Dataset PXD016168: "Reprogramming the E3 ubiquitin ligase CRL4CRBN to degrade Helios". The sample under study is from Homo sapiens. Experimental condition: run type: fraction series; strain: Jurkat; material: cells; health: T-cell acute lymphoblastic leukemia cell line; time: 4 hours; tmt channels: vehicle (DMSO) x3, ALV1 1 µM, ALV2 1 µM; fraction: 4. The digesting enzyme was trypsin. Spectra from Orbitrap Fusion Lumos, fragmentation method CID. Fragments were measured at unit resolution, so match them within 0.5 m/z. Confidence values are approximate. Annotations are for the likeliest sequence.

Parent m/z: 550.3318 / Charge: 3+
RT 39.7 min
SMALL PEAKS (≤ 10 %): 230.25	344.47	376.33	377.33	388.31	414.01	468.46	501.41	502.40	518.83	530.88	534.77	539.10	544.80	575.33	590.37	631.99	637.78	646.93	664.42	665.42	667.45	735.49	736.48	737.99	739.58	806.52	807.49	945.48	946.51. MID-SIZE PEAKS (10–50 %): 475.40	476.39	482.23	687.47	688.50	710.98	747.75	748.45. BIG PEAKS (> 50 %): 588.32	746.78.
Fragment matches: y1 = 376.33, y1 isotope = 377.33, b2 = 388.31, y2 = 475.40, y2 isotope = 476.39, b7++ = 482.23, b3 = 501.41, b3 isotope = 502.40, b9++ = 588.32, y3 = 590.37, b4 = 664.42, y4 = 687.47, b5 = 735.49, b6 = 806.52
Candidates, best first:
1. (+229.16)-SAIYAARPDVK(+229.16) (prob. 99%)
Modifications: a TMT 6/10/11-plex tag on the N-terminus and a TMT 6/10/11-plex tag on K11; Formula: C69[13C]8H127N17[15N]2O20; Theoretical neutral mass: 1647.9714 Da; Mass error: +1.3 ppm; Intensity explained: 48%; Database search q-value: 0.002; Observed mass: 1647.974 Da; Residues whose order the peaks leave open: S1-A2